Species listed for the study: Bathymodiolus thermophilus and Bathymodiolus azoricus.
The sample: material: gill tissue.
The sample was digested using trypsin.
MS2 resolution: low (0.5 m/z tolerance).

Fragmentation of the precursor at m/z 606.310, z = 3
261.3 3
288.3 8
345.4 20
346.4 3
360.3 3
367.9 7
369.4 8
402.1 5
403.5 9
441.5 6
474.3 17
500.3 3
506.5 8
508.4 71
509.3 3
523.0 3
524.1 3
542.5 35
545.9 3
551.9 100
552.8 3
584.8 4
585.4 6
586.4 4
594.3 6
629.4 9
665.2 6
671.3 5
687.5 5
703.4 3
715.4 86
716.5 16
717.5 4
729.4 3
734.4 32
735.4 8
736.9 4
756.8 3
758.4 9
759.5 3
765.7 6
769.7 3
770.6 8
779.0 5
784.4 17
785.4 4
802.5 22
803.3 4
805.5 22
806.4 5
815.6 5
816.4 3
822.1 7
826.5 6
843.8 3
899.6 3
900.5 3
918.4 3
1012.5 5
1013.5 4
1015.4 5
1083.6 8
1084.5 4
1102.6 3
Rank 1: MEVELLSPIAMEEGLR 0.99
PTMs: none
Elemental formula: C78H133N19O26S2
Bonds covered: 10 of 15
Stretches of unproven order: M1-E2, E4-L6, M11-E12, L15-R16
Ion assignments:
288.3 → y2+
345.4 → y3+
474.3 → y4+
734.4 → y6+
805.5 → y7+
403.5 → y7++
918.4 → y8+
1015.4 → y9+
508.4 → y9++
1102.6 → y10+
551.9 → y10++
729.4 → y13++
779.0 → y14++
261.3 → b2+
360.3 → b3+
715.4 → b6+
802.5 → b7+
899.6 → b8+
1012.5 → b9+
1083.6 → b10+
542.5 → b10++
784.4 → b7-H2O+
716.5 → b6+ M+1
735.4 → y6+ M+1
785.4 → b7-H2O+ M+1
803.3 → b7+ M+1
806.4 → y7+ M+1
1013.5 → b9+ M+1
1084.5 → b10+ M+1